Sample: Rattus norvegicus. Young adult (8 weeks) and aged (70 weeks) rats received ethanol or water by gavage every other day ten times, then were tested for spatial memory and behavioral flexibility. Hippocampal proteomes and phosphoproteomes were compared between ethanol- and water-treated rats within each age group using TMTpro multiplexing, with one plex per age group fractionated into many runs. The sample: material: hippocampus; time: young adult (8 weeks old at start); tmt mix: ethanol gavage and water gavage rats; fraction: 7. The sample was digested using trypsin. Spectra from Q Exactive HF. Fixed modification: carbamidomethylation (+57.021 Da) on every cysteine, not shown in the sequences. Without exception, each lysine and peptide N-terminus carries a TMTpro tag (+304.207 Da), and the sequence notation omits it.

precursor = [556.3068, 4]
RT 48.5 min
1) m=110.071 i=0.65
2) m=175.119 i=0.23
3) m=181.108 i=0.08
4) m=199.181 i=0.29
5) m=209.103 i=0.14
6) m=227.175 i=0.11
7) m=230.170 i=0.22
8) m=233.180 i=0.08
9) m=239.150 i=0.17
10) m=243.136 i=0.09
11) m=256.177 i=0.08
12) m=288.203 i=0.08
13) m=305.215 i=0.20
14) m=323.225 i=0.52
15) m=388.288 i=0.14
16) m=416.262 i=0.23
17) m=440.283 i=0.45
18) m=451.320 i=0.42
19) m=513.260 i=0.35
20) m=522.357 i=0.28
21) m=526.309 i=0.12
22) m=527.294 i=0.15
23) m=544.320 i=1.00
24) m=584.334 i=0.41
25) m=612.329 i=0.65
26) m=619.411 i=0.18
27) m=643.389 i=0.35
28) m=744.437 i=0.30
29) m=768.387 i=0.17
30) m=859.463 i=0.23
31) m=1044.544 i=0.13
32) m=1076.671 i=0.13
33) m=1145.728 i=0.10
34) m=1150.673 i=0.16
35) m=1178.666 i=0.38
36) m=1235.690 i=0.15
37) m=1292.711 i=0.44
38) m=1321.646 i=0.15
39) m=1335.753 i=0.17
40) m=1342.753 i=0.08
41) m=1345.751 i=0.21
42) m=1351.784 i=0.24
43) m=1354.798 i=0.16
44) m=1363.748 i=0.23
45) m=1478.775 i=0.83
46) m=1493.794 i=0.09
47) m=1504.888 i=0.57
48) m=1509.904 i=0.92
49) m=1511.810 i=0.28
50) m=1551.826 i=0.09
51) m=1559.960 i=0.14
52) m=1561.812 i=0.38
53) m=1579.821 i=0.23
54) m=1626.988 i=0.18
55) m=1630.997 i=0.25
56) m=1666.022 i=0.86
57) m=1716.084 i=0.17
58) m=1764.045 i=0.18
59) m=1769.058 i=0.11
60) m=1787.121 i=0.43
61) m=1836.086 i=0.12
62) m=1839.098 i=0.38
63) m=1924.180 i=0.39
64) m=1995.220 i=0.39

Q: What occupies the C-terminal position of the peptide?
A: Arginine, i.e. R.

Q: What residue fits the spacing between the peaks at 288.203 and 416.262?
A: A difference of 128.059 is observed; it matches glutamine (Q), residue mass 128.059.

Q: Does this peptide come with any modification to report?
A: No modification to report.

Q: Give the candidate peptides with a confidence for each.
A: VRPCVVYGGADTVQQIR (confidence 99%)

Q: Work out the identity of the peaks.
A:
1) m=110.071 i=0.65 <none>
2) m=175.119 i=0.23 <y(1)>
3) m=181.108 i=0.08 <none>
4) m=199.181 i=0.29 <none>
5) m=209.103 i=0.14 <none>
6) m=227.175 i=0.11 <none>
7) m=230.170 i=0.22 <none>
8) m=233.180 i=0.08 <none>
9) m=239.150 i=0.17 <none>
10) m=243.136 i=0.09 <none>
11) m=256.177 i=0.08 <none>
12) m=288.203 i=0.08 <y(2)>
13) m=305.215 i=0.20 <intact tag>
14) m=323.225 i=0.52 <none>
15) m=388.288 i=0.14 <none>
16) m=416.262 i=0.23 <y(3)>
17) m=440.283 i=0.45 <none>
18) m=451.320 i=0.42 <none>
19) m=513.260 i=0.35 <int RPCV>
20) m=522.357 i=0.28 <none>
21) m=526.309 i=0.12 <y(4)-H2O>
22) m=527.294 i=0.15 <y(4)-NH3>
23) m=544.320 i=1.00 <y(4)>
24) m=584.334 i=0.41 <none>
25) m=612.329 i=0.65 <none>
26) m=619.411 i=0.18 <none>
27) m=643.389 i=0.35 <y(5)>
28) m=744.437 i=0.30 <y(6)>
29) m=768.387 i=0.17 <none>
30) m=859.463 i=0.23 <y(7)>
31) m=1044.544 i=0.13 <y(10)>
32) m=1076.671 i=0.13 <none>
33) m=1145.728 i=0.10 <none>
34) m=1150.673 i=0.16 <a(7)>
35) m=1178.666 i=0.38 <b(7)>
36) m=1235.690 i=0.15 <b(8)>
37) m=1292.711 i=0.44 <b(9)>
38) m=1321.646 i=0.15 <none>
39) m=1335.753 i=0.17 <a(10)>
40) m=1342.753 i=0.08 <none>
41) m=1345.751 i=0.21 <none>
42) m=1351.784 i=0.24 <none>
43) m=1354.798 i=0.16 <none>
44) m=1363.748 i=0.23 <b(10)>
45) m=1478.775 i=0.83 <b(11)>
46) m=1493.794 i=0.09 <none>
47) m=1504.888 i=0.57 <none>
48) m=1509.904 i=0.92 <none>
49) m=1511.810 i=0.28 <none>
50) m=1551.826 i=0.09 <a(12)>
51) m=1559.960 i=0.14 <none>
52) m=1561.812 i=0.38 <b(12)-H2O>
53) m=1579.821 i=0.23 <b(12)>
54) m=1626.988 i=0.18 <none>
55) m=1630.997 i=0.25 <none>
56) m=1666.022 i=0.86 <none>
57) m=1716.084 i=0.17 <none>
58) m=1764.045 i=0.18 <none>
59) m=1769.058 i=0.11 <none>
60) m=1787.121 i=0.43 <none>
61) m=1836.086 i=0.12 <none>
62) m=1839.098 i=0.38 <none>
63) m=1924.180 i=0.39 <none>
64) m=1995.220 i=0.39 <none>

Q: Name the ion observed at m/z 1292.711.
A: The ion b(9) gives the peak at m/z 1292.711; it corresponds to the first 9 residues (VRPCVVYGG), charge 1+.